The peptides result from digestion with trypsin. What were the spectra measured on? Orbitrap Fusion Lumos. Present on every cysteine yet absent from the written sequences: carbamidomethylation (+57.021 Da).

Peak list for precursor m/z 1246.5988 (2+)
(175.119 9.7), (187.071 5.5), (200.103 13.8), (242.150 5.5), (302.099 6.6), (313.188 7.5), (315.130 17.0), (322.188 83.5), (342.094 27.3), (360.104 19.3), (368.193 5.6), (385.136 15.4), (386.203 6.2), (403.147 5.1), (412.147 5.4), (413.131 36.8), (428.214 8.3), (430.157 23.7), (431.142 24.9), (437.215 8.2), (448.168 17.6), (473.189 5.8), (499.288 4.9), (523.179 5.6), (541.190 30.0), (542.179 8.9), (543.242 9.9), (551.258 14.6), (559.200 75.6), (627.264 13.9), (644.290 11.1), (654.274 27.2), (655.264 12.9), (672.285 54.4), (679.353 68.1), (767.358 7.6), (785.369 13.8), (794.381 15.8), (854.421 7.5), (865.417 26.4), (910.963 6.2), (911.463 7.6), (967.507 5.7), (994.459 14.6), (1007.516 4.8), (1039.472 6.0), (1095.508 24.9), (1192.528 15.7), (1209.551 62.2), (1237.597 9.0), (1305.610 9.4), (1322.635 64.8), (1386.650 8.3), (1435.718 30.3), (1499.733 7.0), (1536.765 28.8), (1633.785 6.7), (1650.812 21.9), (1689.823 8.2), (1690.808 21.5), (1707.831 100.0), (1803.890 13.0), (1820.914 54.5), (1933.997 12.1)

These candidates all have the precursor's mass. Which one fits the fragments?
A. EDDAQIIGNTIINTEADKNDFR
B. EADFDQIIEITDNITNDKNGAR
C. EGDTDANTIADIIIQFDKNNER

Option A, EDDAQIIGNTIINTEADKNDFR.

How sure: 99%
Fragment annotation: y15 at 1707.831; y2 at 322.188; b5 at 559.200; y5 at 679.353; y11 at 1322.635; y10 at 1209.551; y16 at 1820.914; b6 at 672.285; b4-H2O at 413.131; y12 at 1435.718; b5-H2O at 541.190; y13 at 1536.765; b3-H2O at 342.094; b6-H2O at 654.274; y7 at 865.417; b4 at 431.142; y9 at 1095.508; int. DDAQ at 430.157; y14 at 1650.812; y15-NH3 at 1690.808; b3 at 360.104; int. DAQ at 315.130; y6 at 794.381; y10-NH3 at 1192.528; y8 at 994.459; y4 at 551.258; b7 at 785.369; int. AQ at 200.103; y16-NH3 at 1803.890; b6-NH3 at 655.264; y17 at 1933.997; a6 at 644.290; y1 at 175.119; y11-NH3 at 1305.610; precursor-H2O^2 at 1237.597; b5-NH3 at 542.179; int. DAQI at 428.214; y3 at 437.215; y15-H2O at 1689.823; y16^2 isotope at 911.463; b7-H2O at 767.358; y15^2 at 854.421; int. AQI at 313.188; y14-NH3 at 1633.785; int. DDA at 302.099; y16^2 at 910.963; int. IGNT at 386.203; b10-H2O at 1039.472; y17^2 at 967.507; int. DA at 187.071; int. QI at 242.150; a4 at 403.147